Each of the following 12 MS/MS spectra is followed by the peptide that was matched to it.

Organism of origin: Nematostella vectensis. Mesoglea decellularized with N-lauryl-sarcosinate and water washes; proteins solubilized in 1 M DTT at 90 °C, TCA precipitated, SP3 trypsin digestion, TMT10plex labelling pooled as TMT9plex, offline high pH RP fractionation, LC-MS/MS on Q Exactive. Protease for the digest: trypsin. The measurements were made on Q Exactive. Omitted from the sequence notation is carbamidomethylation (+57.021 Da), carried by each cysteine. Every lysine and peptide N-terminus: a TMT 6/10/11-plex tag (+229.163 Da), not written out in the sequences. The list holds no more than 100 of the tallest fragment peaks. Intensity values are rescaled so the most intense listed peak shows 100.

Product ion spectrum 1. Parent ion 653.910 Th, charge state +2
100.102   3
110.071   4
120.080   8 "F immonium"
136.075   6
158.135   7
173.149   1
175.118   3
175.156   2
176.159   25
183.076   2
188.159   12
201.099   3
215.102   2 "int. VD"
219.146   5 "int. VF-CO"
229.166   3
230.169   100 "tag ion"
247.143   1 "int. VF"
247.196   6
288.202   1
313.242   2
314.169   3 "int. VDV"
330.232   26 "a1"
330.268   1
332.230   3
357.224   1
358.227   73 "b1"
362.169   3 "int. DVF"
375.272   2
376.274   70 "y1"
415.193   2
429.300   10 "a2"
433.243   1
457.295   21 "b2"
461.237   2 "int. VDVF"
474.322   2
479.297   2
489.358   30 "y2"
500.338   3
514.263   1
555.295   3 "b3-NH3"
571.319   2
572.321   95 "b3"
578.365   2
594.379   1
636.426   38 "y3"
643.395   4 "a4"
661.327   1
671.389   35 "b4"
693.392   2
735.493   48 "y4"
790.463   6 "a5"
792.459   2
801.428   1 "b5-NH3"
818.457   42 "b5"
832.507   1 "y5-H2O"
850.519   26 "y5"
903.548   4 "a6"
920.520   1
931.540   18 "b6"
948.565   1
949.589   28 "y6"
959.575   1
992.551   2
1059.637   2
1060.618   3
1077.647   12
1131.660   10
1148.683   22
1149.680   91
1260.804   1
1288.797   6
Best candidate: QVDVFIK 0.99
PTMs: only the fixed ones
Formula: C56[13C]8H105N11[15N]2O15
Bond coverage: 6 of 6
From protein: Hcy-binding domain-containing protein (NEMVEDRAFT_v1g236455, A7RLS1)
Protein's organism: Nematostella vectensis

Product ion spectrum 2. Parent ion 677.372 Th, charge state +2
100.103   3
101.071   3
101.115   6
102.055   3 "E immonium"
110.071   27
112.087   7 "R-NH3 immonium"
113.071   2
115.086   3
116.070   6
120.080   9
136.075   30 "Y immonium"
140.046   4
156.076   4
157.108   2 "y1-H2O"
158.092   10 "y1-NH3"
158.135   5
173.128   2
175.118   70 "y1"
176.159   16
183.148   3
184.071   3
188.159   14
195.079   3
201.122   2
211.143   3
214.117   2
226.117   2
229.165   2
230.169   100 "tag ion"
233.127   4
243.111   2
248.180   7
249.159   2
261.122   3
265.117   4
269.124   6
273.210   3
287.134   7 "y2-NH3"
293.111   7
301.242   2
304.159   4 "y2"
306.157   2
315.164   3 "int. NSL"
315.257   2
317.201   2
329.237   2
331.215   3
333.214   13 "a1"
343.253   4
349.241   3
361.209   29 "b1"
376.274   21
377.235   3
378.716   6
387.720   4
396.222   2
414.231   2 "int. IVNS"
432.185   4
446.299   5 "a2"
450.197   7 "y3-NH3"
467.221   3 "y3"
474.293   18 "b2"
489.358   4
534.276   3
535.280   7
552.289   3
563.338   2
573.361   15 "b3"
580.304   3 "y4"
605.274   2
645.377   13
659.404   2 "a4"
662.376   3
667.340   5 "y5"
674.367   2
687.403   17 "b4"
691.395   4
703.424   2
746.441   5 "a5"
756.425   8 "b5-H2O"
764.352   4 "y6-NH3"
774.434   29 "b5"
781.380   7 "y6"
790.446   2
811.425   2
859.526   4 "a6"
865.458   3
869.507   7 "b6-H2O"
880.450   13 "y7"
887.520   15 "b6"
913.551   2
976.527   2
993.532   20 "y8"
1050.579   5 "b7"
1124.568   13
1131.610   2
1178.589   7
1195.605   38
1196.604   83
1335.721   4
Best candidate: MIVNSLYER 0.99
PTMs: only the fixed ones
Formula: C57[13C]4H101N14[15N]O17S
Bond coverage: 8 of 8
From protein: Nuclear pore complex protein (NEMVEDRAFT_v1g160160, A7RLJ0)
Protein's organism: Nematostella vectensis

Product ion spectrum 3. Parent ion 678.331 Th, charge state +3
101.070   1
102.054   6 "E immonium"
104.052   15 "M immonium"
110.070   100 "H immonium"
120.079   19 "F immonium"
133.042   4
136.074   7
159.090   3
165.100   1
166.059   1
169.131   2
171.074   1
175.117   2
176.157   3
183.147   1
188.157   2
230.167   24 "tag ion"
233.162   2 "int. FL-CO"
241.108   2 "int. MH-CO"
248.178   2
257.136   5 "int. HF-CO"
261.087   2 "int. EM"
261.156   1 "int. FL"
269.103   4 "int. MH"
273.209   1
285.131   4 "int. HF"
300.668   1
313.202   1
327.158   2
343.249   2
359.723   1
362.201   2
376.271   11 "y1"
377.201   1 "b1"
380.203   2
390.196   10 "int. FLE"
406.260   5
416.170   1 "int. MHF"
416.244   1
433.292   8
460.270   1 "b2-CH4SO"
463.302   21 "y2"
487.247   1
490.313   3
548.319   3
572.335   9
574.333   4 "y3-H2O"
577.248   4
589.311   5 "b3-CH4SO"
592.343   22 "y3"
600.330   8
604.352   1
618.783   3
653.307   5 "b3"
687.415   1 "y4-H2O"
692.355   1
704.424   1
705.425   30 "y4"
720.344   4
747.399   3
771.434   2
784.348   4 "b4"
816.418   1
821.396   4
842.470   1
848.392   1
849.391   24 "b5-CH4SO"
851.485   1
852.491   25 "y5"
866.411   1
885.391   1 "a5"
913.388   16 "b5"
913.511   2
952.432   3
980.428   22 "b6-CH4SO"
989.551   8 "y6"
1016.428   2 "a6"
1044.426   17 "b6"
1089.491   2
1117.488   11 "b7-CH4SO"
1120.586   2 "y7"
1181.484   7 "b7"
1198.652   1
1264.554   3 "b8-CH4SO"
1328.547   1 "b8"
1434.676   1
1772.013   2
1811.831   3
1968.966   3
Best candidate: M[Oxidation]FEMEMHFLESK 0.99
PTMs: oxidation on M1
Formula: C85[13C]8H143N17[15N]2O25S3
Bond coverage: 10 of 11
From protein: Protein kinase domain-containing protein (NEMVEDRAFT_v1g82599, A7RIM4)
Protein's organism: Nematostella vectensis

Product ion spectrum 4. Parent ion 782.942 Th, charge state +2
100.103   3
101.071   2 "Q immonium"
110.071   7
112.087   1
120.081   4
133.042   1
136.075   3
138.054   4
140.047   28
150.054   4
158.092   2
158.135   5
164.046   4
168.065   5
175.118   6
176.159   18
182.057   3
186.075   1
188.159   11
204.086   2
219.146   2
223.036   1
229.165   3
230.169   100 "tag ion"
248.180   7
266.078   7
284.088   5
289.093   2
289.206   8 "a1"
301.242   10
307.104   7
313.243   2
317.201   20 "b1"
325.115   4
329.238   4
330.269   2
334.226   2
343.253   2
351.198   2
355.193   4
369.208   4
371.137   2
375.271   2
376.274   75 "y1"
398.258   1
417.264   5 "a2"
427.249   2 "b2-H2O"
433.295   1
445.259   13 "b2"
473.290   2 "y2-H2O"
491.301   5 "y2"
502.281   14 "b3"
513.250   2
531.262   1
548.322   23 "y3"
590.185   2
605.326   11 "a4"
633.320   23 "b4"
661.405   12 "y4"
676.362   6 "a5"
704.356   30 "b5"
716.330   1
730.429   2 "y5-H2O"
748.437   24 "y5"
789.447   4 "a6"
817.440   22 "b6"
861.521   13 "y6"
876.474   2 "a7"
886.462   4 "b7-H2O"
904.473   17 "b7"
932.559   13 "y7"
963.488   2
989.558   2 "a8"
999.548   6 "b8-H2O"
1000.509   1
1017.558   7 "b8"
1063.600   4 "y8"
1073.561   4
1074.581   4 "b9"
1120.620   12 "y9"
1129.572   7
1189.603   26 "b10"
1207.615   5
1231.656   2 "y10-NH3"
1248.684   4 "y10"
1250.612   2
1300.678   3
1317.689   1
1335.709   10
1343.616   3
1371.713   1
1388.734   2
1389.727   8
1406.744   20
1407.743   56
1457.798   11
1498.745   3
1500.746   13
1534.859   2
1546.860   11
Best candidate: SQGMALSLGDK 0.99
PTMs: only the fixed ones
Formula: C61[13C]8H119N15[15N]2O21S
Bond coverage: 10 of 10
From protein: Coatomer subunit beta (NEMVEDRAFT_v1g124098, A7SMS0)
Protein's organism: Nematostella vectensis

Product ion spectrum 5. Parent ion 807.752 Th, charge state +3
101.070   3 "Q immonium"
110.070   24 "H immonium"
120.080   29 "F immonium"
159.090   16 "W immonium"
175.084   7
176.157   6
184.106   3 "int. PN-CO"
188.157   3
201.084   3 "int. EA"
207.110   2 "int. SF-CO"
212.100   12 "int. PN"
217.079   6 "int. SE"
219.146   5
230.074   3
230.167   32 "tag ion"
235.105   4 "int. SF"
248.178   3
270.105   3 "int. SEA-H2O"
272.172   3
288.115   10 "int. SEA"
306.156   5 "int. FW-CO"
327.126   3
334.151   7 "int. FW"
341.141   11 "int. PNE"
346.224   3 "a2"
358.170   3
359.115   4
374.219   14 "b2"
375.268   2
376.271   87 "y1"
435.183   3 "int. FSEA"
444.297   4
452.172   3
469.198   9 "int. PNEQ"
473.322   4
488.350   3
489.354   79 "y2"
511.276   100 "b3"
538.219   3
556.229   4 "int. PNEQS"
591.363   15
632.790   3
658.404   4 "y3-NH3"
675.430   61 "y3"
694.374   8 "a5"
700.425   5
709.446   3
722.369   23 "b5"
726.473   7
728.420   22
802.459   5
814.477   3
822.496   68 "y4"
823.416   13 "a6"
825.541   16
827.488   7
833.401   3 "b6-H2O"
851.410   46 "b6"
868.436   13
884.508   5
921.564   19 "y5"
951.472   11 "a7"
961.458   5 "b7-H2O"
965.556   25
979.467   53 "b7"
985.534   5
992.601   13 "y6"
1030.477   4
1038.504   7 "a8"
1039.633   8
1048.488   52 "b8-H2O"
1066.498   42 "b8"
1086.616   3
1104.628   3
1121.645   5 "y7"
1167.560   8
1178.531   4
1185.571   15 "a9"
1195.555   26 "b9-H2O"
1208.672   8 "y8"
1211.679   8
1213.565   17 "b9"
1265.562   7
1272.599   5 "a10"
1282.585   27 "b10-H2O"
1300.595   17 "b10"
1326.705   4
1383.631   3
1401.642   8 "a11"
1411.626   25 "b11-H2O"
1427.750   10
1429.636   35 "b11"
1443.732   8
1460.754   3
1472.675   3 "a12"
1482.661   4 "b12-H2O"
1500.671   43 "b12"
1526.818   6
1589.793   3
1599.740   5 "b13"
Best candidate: GSHPNEQSFSEAVFWLK 0.99
PTMs: only the fixed ones
Formula: C106[13C]8H167N25[15N]2O31
Bond coverage: 14 of 16
From protein: Uncharacterized protein (NEMVEDRAFT_v1g245614, A7SJ78)
Protein's organism: Nematostella vectensis

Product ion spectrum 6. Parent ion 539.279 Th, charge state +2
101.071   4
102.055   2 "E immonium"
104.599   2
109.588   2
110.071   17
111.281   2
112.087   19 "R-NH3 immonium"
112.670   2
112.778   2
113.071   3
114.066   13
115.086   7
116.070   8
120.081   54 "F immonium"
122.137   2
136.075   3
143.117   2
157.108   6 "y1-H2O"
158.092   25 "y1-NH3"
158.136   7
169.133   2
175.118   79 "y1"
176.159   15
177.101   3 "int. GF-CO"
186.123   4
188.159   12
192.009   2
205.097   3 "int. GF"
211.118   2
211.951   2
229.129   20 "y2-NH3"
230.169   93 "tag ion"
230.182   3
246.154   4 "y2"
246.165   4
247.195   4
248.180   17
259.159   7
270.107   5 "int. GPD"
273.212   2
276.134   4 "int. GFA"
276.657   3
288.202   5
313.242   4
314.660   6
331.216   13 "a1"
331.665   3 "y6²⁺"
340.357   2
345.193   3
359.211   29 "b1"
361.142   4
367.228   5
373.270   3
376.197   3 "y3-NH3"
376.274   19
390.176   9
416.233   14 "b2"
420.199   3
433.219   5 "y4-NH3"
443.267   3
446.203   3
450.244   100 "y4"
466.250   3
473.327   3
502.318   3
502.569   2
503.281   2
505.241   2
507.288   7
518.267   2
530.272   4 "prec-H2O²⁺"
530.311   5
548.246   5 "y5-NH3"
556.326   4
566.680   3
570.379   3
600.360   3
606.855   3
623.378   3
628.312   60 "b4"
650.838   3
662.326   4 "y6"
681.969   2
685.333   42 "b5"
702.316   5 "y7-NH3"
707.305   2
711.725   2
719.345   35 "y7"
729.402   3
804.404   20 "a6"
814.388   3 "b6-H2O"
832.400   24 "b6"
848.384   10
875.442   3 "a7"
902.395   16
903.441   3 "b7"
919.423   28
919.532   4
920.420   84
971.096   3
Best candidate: EGPDGFAR 0.95
PTMs: only the fixed ones
Formula: C44[13C]4H73N12[15N]O15
Bond coverage: 6 of 7
From protein: Pyruvate carboxylase (NEMVEDRAFT_v1g159334, A7RIZ0)
Protein's organism: Nematostella vectensis

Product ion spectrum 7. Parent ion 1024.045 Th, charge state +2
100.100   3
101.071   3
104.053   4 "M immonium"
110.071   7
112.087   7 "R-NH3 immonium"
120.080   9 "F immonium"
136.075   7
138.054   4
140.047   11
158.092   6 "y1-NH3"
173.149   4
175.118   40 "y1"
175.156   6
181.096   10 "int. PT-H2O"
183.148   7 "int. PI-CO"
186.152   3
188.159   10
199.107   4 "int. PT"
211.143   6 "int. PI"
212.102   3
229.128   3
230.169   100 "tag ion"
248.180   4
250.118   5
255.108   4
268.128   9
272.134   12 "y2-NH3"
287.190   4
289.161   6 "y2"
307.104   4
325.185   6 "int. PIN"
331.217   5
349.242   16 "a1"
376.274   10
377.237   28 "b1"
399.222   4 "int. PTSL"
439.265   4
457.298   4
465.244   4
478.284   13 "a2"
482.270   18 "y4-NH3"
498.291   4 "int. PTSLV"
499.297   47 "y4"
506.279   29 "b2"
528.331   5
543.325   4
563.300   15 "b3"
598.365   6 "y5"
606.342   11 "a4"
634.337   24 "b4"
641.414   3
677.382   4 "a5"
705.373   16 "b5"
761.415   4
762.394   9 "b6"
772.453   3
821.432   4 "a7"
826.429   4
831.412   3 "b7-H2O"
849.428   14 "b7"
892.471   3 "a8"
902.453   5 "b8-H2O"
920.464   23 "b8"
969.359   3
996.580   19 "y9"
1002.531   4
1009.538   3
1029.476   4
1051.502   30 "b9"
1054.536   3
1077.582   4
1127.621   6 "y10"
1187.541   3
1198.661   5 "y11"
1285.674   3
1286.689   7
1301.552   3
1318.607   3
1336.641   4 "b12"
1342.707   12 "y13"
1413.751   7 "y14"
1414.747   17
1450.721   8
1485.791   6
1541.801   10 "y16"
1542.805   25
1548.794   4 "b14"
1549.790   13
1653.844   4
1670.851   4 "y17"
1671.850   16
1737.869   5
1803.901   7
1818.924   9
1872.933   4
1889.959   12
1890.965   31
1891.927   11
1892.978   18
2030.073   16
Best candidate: FEGAAGSAMPTSLVPINR 0.99
PTMs: only the fixed ones
Formula: C87[13C]4H148N23[15N]O27S
Bond coverage: 14 of 17
From protein: EGF-like domain-containing protein (NEMVEDRAFT_v1g197208, A7RHH9)
Protein's organism: Nematostella vectensis

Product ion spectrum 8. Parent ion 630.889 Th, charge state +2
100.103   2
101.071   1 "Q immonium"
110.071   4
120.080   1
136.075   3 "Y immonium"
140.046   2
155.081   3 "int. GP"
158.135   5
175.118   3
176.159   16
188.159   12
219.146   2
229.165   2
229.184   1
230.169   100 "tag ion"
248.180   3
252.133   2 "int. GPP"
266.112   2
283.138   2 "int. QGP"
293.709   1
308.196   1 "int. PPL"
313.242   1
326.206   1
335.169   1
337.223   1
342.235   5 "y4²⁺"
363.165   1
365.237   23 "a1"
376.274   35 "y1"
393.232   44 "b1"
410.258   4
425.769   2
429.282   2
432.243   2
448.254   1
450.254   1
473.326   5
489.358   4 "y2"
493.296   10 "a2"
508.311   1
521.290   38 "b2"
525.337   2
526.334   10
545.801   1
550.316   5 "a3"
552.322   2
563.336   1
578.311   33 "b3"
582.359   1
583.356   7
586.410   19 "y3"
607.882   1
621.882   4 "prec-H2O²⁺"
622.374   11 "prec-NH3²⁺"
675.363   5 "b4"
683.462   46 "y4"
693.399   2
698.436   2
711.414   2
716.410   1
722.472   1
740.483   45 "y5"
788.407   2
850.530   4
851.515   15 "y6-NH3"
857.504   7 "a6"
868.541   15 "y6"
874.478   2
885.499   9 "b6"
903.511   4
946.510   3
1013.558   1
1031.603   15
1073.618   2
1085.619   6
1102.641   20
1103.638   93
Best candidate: YQGPPLK 0.99
PTMs: only the fixed ones
Formula: C54[13C]8H99N11[15N]2O14
Bond coverage: 6 of 6
From protein: S-formylglutathione hydrolase (NEMVEDRAFT_v1g243067, A7S5U3)
Protein's organism: Nematostella vectensis

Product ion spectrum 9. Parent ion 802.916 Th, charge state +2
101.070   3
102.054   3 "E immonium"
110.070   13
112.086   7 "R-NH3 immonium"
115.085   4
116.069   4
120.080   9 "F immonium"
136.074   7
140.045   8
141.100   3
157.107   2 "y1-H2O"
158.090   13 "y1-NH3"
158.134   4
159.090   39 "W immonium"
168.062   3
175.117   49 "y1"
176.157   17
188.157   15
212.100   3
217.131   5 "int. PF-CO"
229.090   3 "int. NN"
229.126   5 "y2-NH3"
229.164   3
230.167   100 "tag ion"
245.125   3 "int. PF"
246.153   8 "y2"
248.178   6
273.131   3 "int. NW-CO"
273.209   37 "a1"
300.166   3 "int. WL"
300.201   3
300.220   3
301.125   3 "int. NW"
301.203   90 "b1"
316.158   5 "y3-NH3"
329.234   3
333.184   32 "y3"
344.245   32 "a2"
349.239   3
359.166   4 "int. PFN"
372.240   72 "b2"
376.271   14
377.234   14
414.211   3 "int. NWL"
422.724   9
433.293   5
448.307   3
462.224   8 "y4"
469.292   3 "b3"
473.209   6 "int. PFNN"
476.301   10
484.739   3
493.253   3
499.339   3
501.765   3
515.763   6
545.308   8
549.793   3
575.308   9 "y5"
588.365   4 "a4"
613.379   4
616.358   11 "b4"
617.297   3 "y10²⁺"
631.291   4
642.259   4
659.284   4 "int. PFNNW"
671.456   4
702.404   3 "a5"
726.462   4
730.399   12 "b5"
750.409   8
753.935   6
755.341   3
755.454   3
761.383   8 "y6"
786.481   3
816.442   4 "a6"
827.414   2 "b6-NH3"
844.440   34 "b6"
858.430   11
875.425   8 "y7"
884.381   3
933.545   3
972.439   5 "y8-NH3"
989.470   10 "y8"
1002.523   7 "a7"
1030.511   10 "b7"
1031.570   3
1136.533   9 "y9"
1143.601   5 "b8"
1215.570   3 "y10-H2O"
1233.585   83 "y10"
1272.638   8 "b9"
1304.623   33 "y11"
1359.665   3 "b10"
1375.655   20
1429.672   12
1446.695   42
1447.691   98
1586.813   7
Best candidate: AAPFNNWLESAR 0.99
PTMs: only the fixed ones
Formula: C70[13C]4H110N19[15N]O20
Bond coverage: 11 of 11

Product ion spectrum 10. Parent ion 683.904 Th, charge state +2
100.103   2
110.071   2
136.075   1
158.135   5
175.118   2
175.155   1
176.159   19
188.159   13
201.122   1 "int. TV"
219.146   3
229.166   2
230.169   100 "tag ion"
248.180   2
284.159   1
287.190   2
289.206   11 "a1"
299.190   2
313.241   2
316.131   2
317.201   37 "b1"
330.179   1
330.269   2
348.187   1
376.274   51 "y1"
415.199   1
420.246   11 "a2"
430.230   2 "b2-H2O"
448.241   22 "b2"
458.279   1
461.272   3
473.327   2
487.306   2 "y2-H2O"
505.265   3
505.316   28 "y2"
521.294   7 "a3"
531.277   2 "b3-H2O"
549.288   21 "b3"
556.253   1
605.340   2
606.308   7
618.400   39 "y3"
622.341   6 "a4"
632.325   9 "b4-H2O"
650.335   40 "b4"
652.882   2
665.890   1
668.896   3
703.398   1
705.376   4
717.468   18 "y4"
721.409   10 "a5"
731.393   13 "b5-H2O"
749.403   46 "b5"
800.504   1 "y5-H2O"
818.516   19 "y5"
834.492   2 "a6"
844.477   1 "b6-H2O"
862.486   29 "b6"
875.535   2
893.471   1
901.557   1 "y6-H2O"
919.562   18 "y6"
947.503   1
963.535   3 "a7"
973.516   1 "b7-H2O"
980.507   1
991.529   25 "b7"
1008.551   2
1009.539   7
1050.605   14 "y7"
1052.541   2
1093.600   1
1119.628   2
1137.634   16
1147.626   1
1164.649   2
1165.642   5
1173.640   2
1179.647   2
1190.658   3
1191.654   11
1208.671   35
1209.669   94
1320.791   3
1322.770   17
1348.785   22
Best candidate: SMTTVLEK 0.99
PTMs: only the fixed ones
Formula: C54[13C]8H109N11[15N]2O18S
Bond coverage: 7 of 7
From protein: Calcium-transporting ATPase (NEMVEDRAFT_v1g166010, A7S3H9)
Protein's organism: Nematostella vectensis

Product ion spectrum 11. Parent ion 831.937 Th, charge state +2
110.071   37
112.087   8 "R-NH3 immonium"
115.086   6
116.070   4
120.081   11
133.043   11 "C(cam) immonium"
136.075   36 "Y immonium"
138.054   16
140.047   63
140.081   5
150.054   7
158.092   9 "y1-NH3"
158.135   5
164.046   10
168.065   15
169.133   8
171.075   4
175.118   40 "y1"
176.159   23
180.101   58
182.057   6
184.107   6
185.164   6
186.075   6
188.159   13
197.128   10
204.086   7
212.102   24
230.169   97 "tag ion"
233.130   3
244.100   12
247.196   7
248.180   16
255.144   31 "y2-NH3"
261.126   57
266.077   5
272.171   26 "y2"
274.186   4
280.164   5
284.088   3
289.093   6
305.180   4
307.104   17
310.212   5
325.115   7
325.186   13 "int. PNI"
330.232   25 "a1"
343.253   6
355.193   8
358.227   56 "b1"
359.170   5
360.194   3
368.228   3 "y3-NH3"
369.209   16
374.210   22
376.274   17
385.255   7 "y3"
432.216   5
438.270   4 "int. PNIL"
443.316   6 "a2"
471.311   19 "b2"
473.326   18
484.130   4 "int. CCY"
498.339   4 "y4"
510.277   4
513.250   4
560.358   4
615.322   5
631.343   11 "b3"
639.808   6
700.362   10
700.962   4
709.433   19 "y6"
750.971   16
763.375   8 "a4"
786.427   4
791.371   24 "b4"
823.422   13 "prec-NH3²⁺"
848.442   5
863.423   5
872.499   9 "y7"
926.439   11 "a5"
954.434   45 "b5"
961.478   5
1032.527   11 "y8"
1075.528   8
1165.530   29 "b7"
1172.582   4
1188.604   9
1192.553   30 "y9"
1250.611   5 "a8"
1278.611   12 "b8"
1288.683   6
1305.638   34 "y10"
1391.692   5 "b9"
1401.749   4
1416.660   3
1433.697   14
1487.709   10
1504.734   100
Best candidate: QICCYPNILPR 0.99
PTMs: only the fixed ones
Formula: C70[13C]4H120N19[15N]O19S2
Bond coverage: 9 of 10
From protein: Galaxin-like repeats domain-containing protein (NEMVEDRAFT_v1g153189, A8DV00)
Protein's organism: Nematostella vectensis

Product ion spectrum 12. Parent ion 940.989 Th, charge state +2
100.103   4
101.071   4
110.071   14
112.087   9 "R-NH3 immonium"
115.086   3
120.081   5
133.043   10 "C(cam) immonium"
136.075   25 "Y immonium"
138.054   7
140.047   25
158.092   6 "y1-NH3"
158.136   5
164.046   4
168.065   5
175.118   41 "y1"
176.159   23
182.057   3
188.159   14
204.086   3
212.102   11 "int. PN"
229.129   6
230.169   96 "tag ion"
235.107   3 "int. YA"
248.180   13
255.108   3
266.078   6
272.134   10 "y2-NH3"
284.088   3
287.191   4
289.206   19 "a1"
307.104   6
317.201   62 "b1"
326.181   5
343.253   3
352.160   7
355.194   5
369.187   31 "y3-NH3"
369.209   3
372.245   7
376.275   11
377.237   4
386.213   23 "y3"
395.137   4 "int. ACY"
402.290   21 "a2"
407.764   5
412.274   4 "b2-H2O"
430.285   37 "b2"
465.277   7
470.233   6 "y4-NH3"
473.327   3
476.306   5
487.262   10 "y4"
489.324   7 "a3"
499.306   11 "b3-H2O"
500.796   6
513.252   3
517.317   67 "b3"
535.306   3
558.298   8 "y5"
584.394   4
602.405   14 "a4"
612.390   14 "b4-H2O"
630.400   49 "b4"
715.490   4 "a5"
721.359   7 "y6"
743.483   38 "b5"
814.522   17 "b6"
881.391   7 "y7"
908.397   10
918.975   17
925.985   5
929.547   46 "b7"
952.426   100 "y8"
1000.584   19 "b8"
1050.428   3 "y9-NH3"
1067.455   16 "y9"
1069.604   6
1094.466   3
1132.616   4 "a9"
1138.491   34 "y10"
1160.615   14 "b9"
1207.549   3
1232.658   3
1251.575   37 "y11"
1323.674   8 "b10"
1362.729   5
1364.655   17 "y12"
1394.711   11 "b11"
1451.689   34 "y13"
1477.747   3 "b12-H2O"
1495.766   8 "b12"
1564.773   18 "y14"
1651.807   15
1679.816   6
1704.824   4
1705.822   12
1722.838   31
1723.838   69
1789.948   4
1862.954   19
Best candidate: SLSIIADACYATPNR 0.99
PTMs: only the fixed ones
Formula: C78[13C]4H134N21[15N]O26S
Bond coverage: 13 of 14
From protein: ZP domain-containing protein (NEMVEDRAFT_v1g211658, A7SFX2)
Protein's organism: Nematostella vectensis